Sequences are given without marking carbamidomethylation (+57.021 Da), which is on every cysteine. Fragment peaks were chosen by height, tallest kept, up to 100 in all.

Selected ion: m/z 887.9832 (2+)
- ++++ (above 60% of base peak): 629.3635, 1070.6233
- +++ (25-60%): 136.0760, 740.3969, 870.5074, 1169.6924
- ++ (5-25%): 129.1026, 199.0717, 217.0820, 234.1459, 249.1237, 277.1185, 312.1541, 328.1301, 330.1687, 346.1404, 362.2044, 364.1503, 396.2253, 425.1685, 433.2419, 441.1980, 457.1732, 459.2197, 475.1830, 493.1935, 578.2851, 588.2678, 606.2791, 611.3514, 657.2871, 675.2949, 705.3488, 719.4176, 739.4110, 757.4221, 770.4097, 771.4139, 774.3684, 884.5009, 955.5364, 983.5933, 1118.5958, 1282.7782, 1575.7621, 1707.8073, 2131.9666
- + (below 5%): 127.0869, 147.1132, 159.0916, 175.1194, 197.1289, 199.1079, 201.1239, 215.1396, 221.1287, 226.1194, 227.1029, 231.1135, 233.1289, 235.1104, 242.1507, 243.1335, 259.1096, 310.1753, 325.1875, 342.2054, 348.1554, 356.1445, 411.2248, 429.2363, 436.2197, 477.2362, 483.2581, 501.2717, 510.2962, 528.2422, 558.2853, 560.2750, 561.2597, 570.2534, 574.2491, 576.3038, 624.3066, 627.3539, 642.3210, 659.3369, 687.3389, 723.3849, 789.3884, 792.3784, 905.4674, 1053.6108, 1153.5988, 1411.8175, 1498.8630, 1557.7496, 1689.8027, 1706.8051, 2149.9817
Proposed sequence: EFSEIVSLLQPVAGASK - 99%
PTMs: none | Share of listed intensity explained: 72% | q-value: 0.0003 | Species: Enterobacter cloacae
Assignments: 129.1026 [y1-H2O+], 147.1132 [y1+], 197.1289 [PV internal], 199.0717 [SE-H2O internal], 201.1239 [SL internal], 215.1396 [EI-CO internal], 217.0820 [SE internal], 226.1194 [QP internal], 234.1459 [y2+], 235.1104 [FS internal], 242.1507 [LQ internal], 243.1335 [EI internal], 249.1237 [a2+], 259.1096 [b2-H2O+], 277.1185 [b2+], 312.1541 [SEI-H2O internal], 325.1875 [QPV internal], 330.1687 [SEI internal], 342.2054 [EIV internal], 346.1404 [b3-H2O+], 362.2044 [y4+], 364.1503 [b3+], 396.2253 [QPVA internal], 429.2363 [SEIV internal], 433.2419 [y5+], 475.1830 [b4-H2O+], 477.2362 [FSEI internal], 483.2581 [PVAGAS internal], 493.1935 [b4+], 578.2851 [a5+], 588.2678 [b5-H2O+], 606.2791 [b5+], 611.3514 [y7-H2O+], 629.3635 [y7+], 687.3389 [b6-H2O+], 705.3488 [b6+], 739.4110 [y8-H2O+], 740.3969 [y8-NH3+], 757.4221 [y8+], 774.3684 [b7-H2O+], 792.3784 [b7+], 870.5074 [y9+], 905.4674 [b8+], 983.5933 [y10+], 1070.6233 [y11+], 1169.6924 [y12+], 1282.7782 [y13+], 1411.8175 [y14+], 1498.8630 [y15+]

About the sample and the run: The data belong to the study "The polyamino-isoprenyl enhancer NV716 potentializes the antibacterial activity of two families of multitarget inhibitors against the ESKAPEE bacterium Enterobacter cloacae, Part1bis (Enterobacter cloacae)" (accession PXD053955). Species of origin: Enterobacter cloacae. Cells treated overnight with probe plus NV716 were bead-lysed, clicked to desthiobiotin-PEG3-azide and enriched on streptavidin. Proteins ran briefly into a NuPAGE gel and were trypsin digested. LC-MS/MS ran on a Q Exactive Plus with HCD, label-free quantification. Conditions of this sample: strain: ATCC 23355; material: cell lysate; extract: streptavidin enrichment of click-labelled proteins. enzyme=trypsin. Spectra from Q Exactive Plus. The software merged each recognised isotope cluster into one peak at charge 1.